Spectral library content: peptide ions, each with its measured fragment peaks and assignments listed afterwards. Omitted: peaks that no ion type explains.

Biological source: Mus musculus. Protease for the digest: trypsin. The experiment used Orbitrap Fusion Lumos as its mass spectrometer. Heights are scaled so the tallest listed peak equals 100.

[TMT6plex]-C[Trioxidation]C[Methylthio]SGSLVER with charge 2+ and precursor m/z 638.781
102.055 Th / 17 [Imm-E]; 175.119 Th / 50 [y1]; 230.170 Th / 78 [cleaved tag]; 287.135 Th / 9 [y2-NH3]; 304.162 Th / 40 [y2];
381.164 Th / 68 [b1]; 403.230 Th / 28 [y3]; 516.314 Th / 27 [y4]; 530.161 Th / 15 [b2]; 589.199 Th / 22 [a3];
599.183 Th / 14 [b3-H2O]; 603.346 Th / 23 [y5]; 617.193 Th / 14 [b3]; 656.204 Th / 12 [b4-H2O]; 660.368 Th / 44 [y6];
729.389 Th / 8 [y7-H2O]; 743.236 Th / 29 [b5-H2O]; 747.400 Th / 46 [y7]; 878.386 Th / 11 [y8-H2O]; 896.396 Th / 100 [y8]
Confidence: very likely

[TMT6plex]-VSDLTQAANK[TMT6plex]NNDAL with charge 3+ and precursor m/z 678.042
101.071 Th / 13 [Imm-Q]; 132.102 Th / 5 [y1]; 203.139 Th / 5 [y2]; 212.103 Th / 12 [TQ-H2O internal]; 229.093 Th / 4 [NN internal];
230.077 Th / 5 [ND internal]; 230.114 Th / 10 [TQ internal]; 230.170 Th / 34 [cleaved tag]; 329.239 Th / 9 [b1]; 344.120 Th / 9 [NND internal];
415.157 Th / 5 [NNDA internal]; 416.271 Th / 5 [b2]; 472.308 Th / 10 [NK[TMT6plex] internal]; 531.298 Th / 100 [b3]; 543.345 Th / 4 [ANK[TMT6plex] internal];
586.351 Th / 5 [NK[TMT6plex]N internal]; 614.382 Th / 4 [AANK[TMT6plex] internal]; 644.382 Th / 93 [b4]; 701.376 Th / 5 [K[TMT6plex]NND internal]; 727.419 Th / 45 [b5-H2O];
743.936 Th / 27 [b10²⁺]; 745.430 Th / 47 [b5]; 800.957 Th / 11 [b11²⁺]; 845.493 Th / 5 [a6]; 855.477 Th / 7 [b6-H2O];
857.979 Th / 5 [b12²⁺]; 873.488 Th / 29 [b6]; 903.510 Th / 14 [y6]; 906.978 Th / 6 [b13-NH3²⁺]; 915.492 Th / 14 [b13²⁺];
944.525 Th / 18 [b7]; 1000.527 Th / 11 [y7-NH3]; 1015.562 Th / 9 [b8]; 1017.553 Th / 33 [y7]; 1071.565 Th / 8 [y8-NH3];
1088.590 Th / 24 [y8]; 1142.600 Th / 6 [y9-NH3]; 1159.626 Th / 15 [y9]
Confidence: near certain